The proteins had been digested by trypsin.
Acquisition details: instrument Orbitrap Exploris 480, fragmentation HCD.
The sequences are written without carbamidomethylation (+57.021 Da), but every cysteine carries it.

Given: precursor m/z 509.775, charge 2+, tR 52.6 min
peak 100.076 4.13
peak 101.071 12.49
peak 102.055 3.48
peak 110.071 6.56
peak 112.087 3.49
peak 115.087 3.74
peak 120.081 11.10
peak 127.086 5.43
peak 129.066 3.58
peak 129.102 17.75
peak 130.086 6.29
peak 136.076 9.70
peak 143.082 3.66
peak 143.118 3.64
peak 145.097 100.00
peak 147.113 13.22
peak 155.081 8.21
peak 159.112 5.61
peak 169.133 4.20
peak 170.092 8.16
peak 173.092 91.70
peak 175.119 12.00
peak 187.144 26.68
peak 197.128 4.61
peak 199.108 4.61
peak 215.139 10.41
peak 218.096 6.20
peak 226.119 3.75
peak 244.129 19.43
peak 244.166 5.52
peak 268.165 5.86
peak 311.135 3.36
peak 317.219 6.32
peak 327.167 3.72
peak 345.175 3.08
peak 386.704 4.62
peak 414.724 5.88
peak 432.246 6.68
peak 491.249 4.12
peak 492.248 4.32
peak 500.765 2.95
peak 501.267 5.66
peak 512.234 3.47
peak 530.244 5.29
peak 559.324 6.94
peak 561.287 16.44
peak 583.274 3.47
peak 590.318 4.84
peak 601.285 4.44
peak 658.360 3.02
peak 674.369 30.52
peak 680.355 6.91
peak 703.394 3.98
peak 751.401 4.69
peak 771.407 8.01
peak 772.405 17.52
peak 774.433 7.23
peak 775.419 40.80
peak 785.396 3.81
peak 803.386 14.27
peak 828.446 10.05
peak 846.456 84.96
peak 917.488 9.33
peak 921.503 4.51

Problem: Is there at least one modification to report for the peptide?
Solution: Negative.

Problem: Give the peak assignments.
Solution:
| m/z | ion |
|---|---|
| 147.113 | y1 |
| 317.219 | y3 |
| 432.246 | y4 |
| 561.287 | y5 |
| 674.369 | y6 |
| 775.419 | y7 |
| 846.456 | y8 |
| 917.488 | y9 |
| 173.092 | b2 |
| 244.129 | b3 |
| 345.175 | b4 |
| 129.102 | y1-H2O |
| 130.086 | y1-NH3 |
| 828.446 | y8-H2O |
| 414.724 | y8-H2O^2 |
| 155.081 | b2-H2O |
| 226.119 | b3-H2O |
| 327.167 | b4-H2O |
| 145.097 | a2 |
| 500.765 | prec-H2O^2 |
| 501.267 | prec-NH3^2 |
| 115.087 | int AA-CO |
| 143.082 | int AA |
| 187.144 | int TL-CO |
| 197.128 | int TL-H2O |
| 215.139 | int TL |
| 102.055 | E immonium |

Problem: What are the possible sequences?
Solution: TAATLEDAVK (confidence 99%)

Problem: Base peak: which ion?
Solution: The peak at m/z 145.097 comes from a2, that is, the first 2 residues (TA), charge 1+, minus CO.

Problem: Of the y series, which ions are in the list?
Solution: y1, y3, y4, y5, y6, y7, y8 and y9.